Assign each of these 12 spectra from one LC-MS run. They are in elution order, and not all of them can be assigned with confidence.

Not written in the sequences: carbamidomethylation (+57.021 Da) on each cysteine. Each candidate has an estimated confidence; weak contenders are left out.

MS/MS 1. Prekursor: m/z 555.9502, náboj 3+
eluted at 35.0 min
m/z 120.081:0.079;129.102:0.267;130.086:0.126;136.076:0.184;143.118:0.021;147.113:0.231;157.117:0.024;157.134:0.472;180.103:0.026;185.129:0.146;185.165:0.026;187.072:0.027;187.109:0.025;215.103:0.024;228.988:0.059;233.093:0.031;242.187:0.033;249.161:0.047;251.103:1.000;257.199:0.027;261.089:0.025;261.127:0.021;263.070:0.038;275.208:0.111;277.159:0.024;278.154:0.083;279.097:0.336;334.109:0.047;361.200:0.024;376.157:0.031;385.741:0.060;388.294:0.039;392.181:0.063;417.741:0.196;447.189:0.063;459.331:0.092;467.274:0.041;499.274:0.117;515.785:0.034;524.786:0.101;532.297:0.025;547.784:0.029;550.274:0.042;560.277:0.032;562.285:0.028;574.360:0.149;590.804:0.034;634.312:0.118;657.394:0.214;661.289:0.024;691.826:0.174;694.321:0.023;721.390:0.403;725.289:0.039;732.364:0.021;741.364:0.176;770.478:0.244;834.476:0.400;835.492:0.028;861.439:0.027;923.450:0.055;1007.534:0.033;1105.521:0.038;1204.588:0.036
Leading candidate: AIVDSGSIAK[+14.0157]ASEEM[+15.9949]K (very weak); or AIVDSGSIAKASE[+14.0157]EM[+15.9949]K (very weak); or AIVDSGSIAKASEE[+14.0157]M[+15.9949]K (very weak)
The doubt is over which residue is modified.
Observed mass: 1664.829 Da
Fragment matches (first sequence): 129.102 (y1-18), 130.086 (y1-17), 147.113 (y1), 157.134 (a2), 185.129 (b2), 550.274 (precursor-17^3+), 562.285 (y10^2+), 590.804 (y11^2+), 634.312 (y12^2+), 691.826 (y13^2+), 732.364 (y14-18^2+), 741.364 (y14^2+), 923.450 (y8)

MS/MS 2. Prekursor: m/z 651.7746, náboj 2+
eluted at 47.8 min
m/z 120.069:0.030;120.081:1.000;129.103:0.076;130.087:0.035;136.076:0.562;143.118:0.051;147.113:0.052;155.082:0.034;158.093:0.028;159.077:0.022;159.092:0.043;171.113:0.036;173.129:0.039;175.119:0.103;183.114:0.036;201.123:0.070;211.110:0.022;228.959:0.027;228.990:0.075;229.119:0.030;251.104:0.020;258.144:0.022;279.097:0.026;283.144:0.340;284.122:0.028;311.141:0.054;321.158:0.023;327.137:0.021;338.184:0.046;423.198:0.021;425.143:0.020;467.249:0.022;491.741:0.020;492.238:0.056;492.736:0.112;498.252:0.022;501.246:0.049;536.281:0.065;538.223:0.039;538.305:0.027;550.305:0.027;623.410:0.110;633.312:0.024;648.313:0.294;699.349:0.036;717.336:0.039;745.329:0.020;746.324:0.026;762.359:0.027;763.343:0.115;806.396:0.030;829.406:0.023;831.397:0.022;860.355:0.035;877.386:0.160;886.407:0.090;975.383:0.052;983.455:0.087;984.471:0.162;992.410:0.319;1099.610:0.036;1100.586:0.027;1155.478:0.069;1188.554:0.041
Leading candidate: FYDNN[+0.9840]FYYR (strong); or FYDN[+0.9840]NFYYR (very weak)
The doubt is over which residue is modified.
Modifications: deamidation on N5 | Formula: C63H75N13O18 | Calculated monoisotopic mass: 1301.5353 Da | Observed mass: 1301.535 Da
Fragment matches (first sequence): 120.081 (imm F), 136.076 (imm Y), 158.093 (y1-17), 175.119 (y1), 251.104 (int(YD-28)), 279.097 (int(YD)), 283.144 (a2), 311.141 (b2), 321.158 (y2-17), 327.137 (int(YY)), 338.184 (y2), 501.246 (y3), 648.313 (y4), 746.324 (y5-17), 763.343 (y5), 860.355 (y6-17), 877.386 (y6), 975.383 (y7-17), 992.410 (y7), 1155.478 (y8)

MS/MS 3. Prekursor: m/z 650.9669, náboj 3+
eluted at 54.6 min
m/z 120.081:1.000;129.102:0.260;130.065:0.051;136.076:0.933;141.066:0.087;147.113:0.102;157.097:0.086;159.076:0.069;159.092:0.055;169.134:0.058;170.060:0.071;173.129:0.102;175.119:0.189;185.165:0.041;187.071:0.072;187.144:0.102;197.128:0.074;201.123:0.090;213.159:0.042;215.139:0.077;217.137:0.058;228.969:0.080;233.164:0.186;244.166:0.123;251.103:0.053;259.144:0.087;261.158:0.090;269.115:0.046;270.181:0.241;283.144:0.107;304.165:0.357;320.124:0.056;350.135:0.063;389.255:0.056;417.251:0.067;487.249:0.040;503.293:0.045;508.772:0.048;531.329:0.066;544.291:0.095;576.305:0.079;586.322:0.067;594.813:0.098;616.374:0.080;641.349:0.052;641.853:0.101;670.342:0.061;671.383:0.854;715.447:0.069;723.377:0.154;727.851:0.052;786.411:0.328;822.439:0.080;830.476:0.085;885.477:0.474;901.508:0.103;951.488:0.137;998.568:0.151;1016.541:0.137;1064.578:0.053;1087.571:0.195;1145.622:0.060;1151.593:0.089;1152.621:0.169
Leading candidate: ADYFN[+0.9840]GMSIEVHVENPK (strong)
Modifications: deamidation on N5 | Formula: C86H127N21O29S | Calculated monoisotopic mass: 1949.8829 Da | Observed mass: 1949.879 Da
Fragment matches: 120.081 (imm F), 129.102 (y1-18), 136.076 (imm Y), 147.113 (y1), 159.076 (a2), 187.071 (b2), 244.166 (y2), 320.124 (int(FN[+0.9840]G)), 350.135 (b3), 487.249 (y4), 576.305 (y10^2+), 586.322 (y5), 670.342 (y12^2+), 723.377 (y6), 727.851 (y13^2+), 822.439 (y7), 951.488 (y8), 1064.578 (y9), 1151.593 (y10)

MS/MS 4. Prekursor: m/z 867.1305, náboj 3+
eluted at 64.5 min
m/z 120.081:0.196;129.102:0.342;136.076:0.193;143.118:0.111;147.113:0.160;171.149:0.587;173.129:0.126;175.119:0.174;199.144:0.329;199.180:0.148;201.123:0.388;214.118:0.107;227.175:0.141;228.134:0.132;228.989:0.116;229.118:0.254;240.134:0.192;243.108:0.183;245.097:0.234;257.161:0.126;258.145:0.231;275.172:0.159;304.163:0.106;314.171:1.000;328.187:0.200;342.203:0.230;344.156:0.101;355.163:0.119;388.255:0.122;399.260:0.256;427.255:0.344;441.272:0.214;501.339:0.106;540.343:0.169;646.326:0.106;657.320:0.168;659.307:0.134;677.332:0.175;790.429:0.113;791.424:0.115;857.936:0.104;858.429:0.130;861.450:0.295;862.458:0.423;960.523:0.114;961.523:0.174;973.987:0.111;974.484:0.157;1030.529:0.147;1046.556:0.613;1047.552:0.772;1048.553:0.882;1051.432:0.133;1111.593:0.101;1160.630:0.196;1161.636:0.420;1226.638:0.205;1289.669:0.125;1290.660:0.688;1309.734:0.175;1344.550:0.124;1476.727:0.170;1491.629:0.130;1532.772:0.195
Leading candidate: VVDILINAE[+14.0157]K[+14.0157]GEPM[+15.9949]PSTMELIQK (moderate); or VVDILINAEK[+14.0157]GE[+14.0157]PM[+15.9949]PSTMELIQK (very weak)
The doubt is over which residue is modified.
Observed mass: 2598.370 Da
Fragment matches (first sequence): 129.102 (y1-18), 147.113 (y1), 171.149 (a2), 199.144 (b2), 257.161 (y2-18), 258.145 (y2-17), 275.172 (y2), 314.171 (b3), 328.187 (int(VDI)), 342.203 (int(DIL)), 388.255 (y3), 399.260 (a4), 427.255 (b4), 441.272 (int(VDIL)), 501.339 (y4), 540.343 (b5), 659.307 (int(PSTMEL)), 861.450 (precursor-17^3+), 973.987 (y17^2+), 974.484 (y17^2+ 13C), 1030.529 (y18^2+), 1046.556 (y9), 1047.552 (y9 13C), 1048.553 (y9 13C2), 1226.638 (y11-64), 1309.734 (b12)

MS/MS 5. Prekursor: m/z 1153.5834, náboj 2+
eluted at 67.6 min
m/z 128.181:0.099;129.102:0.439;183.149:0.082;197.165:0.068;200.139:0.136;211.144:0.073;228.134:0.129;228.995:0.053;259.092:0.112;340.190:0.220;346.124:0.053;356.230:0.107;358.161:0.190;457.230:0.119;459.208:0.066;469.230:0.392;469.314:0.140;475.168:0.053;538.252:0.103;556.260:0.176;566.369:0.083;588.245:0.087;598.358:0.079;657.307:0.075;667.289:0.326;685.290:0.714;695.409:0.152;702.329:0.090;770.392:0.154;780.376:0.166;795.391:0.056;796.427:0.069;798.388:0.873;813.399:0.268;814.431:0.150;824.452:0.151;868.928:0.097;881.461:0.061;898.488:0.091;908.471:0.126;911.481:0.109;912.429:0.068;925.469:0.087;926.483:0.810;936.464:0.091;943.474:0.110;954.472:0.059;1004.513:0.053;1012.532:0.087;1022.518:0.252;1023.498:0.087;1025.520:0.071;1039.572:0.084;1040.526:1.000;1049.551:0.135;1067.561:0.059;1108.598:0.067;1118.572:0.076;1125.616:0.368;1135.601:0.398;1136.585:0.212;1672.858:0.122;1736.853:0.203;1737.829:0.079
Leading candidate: EEVVIPAGDTGM[+15.9949]TAGPILSTFGK (very weak)
Observed mass: 2305.152 Da
Fragment matches: 129.102 (y1-18), 259.092 (b2), 358.161 (b3), 457.230 (b4), 868.928 (y18^2+), 925.469 (y19^2+), 1672.858 (y18-64), 1736.853 (y18)

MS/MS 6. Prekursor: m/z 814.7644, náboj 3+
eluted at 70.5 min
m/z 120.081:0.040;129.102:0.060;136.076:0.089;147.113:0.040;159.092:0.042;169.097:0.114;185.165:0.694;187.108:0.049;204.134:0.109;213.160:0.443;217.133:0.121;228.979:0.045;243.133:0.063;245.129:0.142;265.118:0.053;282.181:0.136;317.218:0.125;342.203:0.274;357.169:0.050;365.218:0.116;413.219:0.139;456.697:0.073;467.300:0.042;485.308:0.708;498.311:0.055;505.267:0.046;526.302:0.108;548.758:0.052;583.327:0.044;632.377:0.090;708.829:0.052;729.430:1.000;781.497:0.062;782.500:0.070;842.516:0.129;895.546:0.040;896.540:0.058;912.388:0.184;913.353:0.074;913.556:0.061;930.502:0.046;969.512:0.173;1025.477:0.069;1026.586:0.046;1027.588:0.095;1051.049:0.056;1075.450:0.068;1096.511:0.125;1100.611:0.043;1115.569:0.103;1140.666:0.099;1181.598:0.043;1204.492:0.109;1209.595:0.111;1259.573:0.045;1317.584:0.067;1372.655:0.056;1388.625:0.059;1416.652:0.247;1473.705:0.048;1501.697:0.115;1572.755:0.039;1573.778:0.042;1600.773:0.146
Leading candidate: unidentified
Observed mass: 2441.271 Da

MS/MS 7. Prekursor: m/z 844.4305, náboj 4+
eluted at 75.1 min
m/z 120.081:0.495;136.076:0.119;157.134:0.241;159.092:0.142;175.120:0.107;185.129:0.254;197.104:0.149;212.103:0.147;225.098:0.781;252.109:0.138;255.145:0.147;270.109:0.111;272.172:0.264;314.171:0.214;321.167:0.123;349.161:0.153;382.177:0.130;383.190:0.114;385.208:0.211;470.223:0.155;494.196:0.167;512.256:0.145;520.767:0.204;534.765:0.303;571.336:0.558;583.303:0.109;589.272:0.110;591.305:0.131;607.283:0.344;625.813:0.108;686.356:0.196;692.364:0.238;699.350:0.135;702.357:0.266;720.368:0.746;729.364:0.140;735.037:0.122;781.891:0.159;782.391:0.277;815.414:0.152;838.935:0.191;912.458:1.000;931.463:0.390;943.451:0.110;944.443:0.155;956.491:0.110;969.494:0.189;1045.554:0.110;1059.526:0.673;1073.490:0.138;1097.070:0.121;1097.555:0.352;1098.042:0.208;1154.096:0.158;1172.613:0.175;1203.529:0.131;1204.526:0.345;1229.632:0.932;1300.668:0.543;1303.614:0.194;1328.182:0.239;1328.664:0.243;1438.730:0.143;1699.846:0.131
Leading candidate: HSGPDLIPNHLSFFIFNHAGIFPEN[+0.9840]LWPR via the M+1 peak (strong)
Modifications: deamidation on N25 | Formula: C161H225N41O40 | Calculated monoisotopic mass: 3372.6833 Da | Observed mass: 3373.693 Da (M+1 peak)
Fragment matches: 120.081 (imm F), 159.092 (imm W), 175.120 (y1), 197.104 (a2), 212.103 (int(PN)), 225.098 (b2), 252.109 (int(NH)), 255.145 (y2-17), 270.109 (int(GPD)), 272.172 (y2), 349.161 (int(PNH)), 382.177 (int(SFF)), 383.190 (int(GPDL)), 494.196 (b5), 534.765 (b10^2+), 571.336 (y4), 589.272 (b6-18), 591.305 (b11^2+), 607.283 (b6), 625.813 (b12-18^2+), 686.356 (y5), 699.350 (b13-18^2+), 702.357 (b7-18), 720.368 (b7), 781.891 (b14^2+), 782.391 (b14^2+ 13C), 912.458 (y7), 931.463 (b9), 1059.526 (y8), 1172.613 (y9), 1229.632 (y10), 1300.668 (y11)

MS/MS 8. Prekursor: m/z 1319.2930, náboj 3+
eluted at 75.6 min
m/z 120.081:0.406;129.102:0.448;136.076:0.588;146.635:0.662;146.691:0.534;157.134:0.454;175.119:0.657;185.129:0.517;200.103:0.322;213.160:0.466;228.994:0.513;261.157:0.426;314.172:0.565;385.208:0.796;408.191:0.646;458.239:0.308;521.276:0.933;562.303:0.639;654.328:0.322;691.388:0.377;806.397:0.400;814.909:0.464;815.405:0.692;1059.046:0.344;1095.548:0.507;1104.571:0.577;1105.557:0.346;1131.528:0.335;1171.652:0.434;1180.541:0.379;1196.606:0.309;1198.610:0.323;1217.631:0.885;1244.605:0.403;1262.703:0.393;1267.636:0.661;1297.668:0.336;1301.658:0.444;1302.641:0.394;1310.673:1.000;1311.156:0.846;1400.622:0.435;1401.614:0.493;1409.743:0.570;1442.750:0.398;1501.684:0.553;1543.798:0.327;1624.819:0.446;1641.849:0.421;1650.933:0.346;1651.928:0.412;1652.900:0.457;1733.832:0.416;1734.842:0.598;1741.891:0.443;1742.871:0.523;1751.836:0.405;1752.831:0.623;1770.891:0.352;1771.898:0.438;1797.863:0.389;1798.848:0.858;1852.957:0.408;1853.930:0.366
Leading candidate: ALEAIGYTERPAGNNAIFALMSYTGYNMEDAVIM[+15.9949]NK via the M+1 peak (moderate); or ALEAIGYTERPAGN[+0.9840]NAIFALMSYTGYNMEDAVIM[+15.9949]NK (very weak); or ALEAIGYTERPAGNN[+0.9840]AIFALMSYTGYNMEDAVIM[+15.9949]NK (very weak)
The extra dalton could be deamidation or an isotope peak.
Observed mass: 3954.857 Da (M+1 peak)
Fragment matches (first sequence): 120.081 (imm F), 129.102 (y1-18), 136.076 (imm Y), 157.134 (a2), 185.129 (b2), 261.157 (y2), 314.172 (b3), 385.208 (b4), 408.191 (y3), 521.276 (y4), 691.388 (y6), 814.909 (b16^2+), 815.405 (b16^2+ 13C), 1104.571 (b10), 1180.541 (y10), 1400.622 (y12), 1401.614 (y12 13C), 1501.684 (y13), 1741.891 (b17)

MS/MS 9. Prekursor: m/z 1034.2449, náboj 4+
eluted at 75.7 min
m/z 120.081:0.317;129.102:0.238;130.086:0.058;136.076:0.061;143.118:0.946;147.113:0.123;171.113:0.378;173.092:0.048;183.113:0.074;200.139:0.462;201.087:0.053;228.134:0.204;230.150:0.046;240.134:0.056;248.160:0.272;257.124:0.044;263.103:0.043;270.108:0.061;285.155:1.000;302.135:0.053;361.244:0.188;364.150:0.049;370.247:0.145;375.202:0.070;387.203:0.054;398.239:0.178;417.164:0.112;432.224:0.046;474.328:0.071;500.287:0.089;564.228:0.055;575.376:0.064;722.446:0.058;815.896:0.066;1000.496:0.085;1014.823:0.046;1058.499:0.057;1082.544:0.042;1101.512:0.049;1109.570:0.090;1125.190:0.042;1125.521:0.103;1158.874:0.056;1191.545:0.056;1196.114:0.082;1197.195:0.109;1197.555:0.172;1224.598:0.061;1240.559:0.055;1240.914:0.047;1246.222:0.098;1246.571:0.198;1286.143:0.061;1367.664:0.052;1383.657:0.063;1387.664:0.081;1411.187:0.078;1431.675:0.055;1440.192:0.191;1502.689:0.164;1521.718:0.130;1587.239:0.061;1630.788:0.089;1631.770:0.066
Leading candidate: GINLFDTAEMYGGGHTEELVGQALRNYDQEDFTIVTK via the M+2 peak (very weak); or GINLFDTAEMYGGGHTEELVGQALRN[+0.9840]YDQEDFTIVTK via the M+1 peak (very weak); or GINLFDTAEMYGGGHTEELVGQALRNYDQ[+0.9840]EDFTIVTK via the M+1 peak (very weak)
The extra dalton could be deamidation or an isotope peak.
Observed mass: 4132.950 Da (M+2 peak)
Fragment matches (first sequence): 120.081 (imm F), 129.102 (y1-18), 130.086 (y1-17), 136.076 (imm Y), 143.118 (a2), 147.113 (y1), 171.113 (b2), 173.092 (int(TA)), 200.139 (int(IN-28)), 201.087 (int(AE)), 228.134 (int(IN)), 230.150 (y2-18), 248.160 (y2), 257.124 (int(GQA)), 263.103 (int(FD)), 285.155 (b3), 302.135 (int(TAE)), 364.150 (int(FDT)), 370.247 (a4), 375.202 (int(NLF)), 398.239 (b4), 417.164 (int(DTAE)), 1387.664 (b26^2+)

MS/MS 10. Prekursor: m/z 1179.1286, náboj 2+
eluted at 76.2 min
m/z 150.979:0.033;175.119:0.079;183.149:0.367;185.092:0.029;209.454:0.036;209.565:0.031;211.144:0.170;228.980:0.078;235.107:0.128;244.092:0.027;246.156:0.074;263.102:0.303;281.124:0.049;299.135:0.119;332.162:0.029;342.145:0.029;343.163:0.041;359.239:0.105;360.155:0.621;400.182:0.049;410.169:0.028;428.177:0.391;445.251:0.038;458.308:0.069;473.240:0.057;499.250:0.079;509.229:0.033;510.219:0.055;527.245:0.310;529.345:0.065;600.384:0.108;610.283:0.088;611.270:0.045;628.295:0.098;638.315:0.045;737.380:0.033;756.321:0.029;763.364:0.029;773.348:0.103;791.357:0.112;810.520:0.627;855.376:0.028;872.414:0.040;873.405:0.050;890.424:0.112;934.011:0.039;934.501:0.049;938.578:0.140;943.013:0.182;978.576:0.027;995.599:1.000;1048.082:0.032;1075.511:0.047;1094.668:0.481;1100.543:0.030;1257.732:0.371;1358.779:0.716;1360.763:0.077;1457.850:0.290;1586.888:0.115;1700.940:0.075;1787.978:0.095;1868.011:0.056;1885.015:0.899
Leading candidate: unidentified
Observed mass: 2356.243 Da

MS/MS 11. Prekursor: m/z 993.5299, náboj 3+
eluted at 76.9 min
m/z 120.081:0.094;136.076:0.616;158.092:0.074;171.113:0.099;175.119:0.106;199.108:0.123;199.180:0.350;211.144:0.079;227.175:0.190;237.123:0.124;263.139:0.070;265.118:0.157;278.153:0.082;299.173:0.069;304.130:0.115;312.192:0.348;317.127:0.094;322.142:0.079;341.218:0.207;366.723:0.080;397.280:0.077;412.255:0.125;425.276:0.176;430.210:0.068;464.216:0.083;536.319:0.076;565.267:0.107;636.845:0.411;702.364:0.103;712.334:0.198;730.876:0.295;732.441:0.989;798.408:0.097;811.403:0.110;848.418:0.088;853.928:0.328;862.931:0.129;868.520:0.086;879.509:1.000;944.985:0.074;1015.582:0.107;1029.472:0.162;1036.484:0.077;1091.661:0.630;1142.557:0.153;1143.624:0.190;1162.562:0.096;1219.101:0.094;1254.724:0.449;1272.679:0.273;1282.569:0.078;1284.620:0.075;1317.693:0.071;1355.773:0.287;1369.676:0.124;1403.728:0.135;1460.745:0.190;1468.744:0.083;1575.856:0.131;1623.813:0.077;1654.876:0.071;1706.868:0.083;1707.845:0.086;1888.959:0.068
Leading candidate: TPLITAK[+14.0157]EFQEMGYTYVIFPVTIFR (moderate); or TPLITAKE[+14.0157]FQEMGYTYVIFPVTIFR (very weak)
The doubt is over which residue is modified.
Observed mass: 2977.568 Da
Fragment matches (first sequence): 120.081 (imm F), 136.076 (imm Y), 158.092 (y1-17), 171.113 (a2), 175.119 (y1), 199.108 (b2), 199.180 (int(LI-28)), 211.144 (int(PL)), 227.175 (int(LI)), 237.123 (int(YT-28)), 263.139 (int(YV)), 265.118 (int(YT)), 304.130 (int(GYT-18)), 312.192 (b3), 322.142 (int(GYT)), 366.723 (y6^2+), 397.280 (a4), 425.276 (b4), 536.319 (y4), 636.845 (b11^2+), 702.364 (b12^2+), 730.876 (b13^2+), 732.441 (y6), 853.928 (b15-18^2+), 862.931 (b15^2+), 868.520 (b8), 879.509 (y7), 1015.582 (b9), 1091.661 (y9), 1254.724 (y10), 1272.679 (b11), 1355.773 (y11), 1403.728 (b12), 1460.745 (b13), 1575.856 (y13), 1623.813 (b14)

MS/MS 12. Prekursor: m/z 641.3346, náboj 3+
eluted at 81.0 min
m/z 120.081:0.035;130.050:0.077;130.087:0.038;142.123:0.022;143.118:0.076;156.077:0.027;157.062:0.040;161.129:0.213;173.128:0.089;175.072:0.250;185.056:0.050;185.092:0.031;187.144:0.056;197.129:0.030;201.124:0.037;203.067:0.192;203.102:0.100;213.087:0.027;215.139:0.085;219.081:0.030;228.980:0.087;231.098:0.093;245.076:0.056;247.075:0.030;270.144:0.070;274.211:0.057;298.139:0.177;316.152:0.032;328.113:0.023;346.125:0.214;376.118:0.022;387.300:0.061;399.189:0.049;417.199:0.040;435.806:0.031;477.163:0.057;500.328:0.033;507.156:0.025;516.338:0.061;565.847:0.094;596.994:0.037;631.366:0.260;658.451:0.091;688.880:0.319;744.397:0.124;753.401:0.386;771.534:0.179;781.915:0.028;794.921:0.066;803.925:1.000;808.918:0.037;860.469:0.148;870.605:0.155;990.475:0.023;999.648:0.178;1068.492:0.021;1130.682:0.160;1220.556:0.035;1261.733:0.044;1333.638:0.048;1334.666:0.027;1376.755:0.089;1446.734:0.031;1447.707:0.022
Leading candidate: unassigned
Observed mass: 1920.982 Da

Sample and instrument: Sample conditions: organism: Metallosphaera javensis; material: whole cells; treatment: none (host monoculture). Enzymatic digestion was performed using trypsin. Which instrument and fragmentation? Orbitrap Exploris 480 and HCD.